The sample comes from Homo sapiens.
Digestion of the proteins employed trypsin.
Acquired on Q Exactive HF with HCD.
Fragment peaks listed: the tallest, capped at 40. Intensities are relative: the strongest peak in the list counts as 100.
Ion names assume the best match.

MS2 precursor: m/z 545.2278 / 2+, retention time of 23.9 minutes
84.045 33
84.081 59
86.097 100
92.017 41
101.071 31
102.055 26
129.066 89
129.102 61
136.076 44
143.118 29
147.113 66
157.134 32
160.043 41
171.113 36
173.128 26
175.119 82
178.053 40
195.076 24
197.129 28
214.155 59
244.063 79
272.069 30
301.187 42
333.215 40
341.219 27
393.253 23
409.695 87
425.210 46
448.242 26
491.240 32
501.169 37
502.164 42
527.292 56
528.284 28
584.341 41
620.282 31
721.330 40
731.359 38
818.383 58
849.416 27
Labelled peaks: 175.119 [y1 +R]; 491.240 [y4 +NMA]; 620.282 [y5 +E]; 721.330 [y6 +T]; 818.383 [y7 +P]; 409.695 [y7^2]; 272.069 [b2 +(pyro)-QC(cam)]; 84.045 [a1]; 101.071 [Imm-Q]; 102.055 [Imm-E]
First choice: (pyro)-QC(cam)PTENMAR
Estimated confidence: firm
Modified residues: cyclisation to pyroglutamate on the N-terminus and carbamidomethylation on C2; Elemental formula: C42H68N14O16S2; Calculated monoisotopic mass: 1088.4379 Da; Precursor mass error: +2.9 ppm; Explained intensity: 25%; Backbone bonds with an ion: 5 of 8; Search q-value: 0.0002; Neutral mass: 1088.441 Da; Order not shown by the fragments: Q1-C2, N6-A8